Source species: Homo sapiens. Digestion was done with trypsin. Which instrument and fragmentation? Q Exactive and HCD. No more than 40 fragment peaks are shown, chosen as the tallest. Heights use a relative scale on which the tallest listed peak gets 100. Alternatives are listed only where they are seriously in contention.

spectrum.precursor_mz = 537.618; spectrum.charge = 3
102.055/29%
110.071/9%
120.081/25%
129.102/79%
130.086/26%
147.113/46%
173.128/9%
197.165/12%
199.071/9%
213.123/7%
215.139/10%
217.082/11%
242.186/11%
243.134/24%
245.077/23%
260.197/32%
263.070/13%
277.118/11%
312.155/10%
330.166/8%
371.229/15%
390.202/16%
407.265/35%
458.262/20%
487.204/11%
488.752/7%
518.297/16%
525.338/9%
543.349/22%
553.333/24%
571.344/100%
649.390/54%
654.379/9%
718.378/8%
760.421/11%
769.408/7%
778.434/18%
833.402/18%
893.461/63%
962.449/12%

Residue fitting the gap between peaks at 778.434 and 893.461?
The match is aspartate (D): gap 115.027, residue mass 115.027.

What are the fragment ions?
147.113 = y1, 260.197 = y2, 407.265 = y3, 649.390 = y5, 778.434 = y6, 893.461 = y7, 242.186 = b2, 371.229 = b3, 458.262 = b4, 571.344 = b5, 718.378 = b6, 833.402 = b7, 962.449 = b8, 129.102 = y1-H2O, 130.086 = y1-NH3, 518.297 = y4-H2O, 760.421 = y6-H2O, 553.333 = b5-H2O, 654.379 = b6-CH4SO, 769.408 = b7-CH4SO, 543.349 = a5, 199.071 = internal ES-H2O, 215.139 = internal IE-CO, 217.082 = internal ES, 243.134 = internal IE, 245.077 = internal DE, 263.070 = internal M[+15.9949]D, 277.118 = internal EF, 312.155 = internal IES-H2O, 330.166 = internal IES, 390.202 = internal IEF, 487.204 = internal DEIE, 102.055 = imm(E), 120.081 = imm(F)

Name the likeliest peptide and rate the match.
KIESLM[+15.9949]DEIEFLK
Probability correct: 0.99

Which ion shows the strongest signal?
m/z 571.344 is due to b5, that is, the first 5 residues (KIESL), charge 1+.

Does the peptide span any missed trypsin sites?
The number of missed sites is 1: after K1.